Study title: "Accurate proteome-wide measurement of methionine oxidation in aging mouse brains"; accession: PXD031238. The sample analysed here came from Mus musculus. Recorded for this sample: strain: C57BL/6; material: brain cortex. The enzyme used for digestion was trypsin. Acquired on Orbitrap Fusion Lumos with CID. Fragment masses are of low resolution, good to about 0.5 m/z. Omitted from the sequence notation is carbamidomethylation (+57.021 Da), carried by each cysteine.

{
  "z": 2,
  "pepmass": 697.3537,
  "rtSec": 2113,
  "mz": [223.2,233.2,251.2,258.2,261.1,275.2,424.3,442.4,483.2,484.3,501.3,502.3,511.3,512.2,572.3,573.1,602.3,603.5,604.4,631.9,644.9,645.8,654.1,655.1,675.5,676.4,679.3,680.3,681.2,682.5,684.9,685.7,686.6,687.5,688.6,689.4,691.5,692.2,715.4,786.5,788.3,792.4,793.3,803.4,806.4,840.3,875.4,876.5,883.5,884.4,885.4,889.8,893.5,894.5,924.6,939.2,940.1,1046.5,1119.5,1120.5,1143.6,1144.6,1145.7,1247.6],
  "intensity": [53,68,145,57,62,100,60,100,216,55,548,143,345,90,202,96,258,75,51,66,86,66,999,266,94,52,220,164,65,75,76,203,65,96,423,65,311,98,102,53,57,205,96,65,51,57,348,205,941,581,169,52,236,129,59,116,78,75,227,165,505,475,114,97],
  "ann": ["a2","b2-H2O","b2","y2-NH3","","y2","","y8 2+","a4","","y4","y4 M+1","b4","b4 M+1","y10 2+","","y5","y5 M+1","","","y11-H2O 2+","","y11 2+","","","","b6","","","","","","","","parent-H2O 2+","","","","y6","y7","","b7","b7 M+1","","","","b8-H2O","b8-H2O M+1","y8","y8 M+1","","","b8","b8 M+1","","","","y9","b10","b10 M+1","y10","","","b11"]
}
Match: SYPYPALTPEQK (99%)
Modified residues: none | Elemental formula: C65H96N14O20 | Calculated monoisotopic mass: 1392.6925 Da | Backbone bonds with an ion: 10 of 11 | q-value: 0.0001 | Species: Mus musculus | Order taken from the database: P9-E10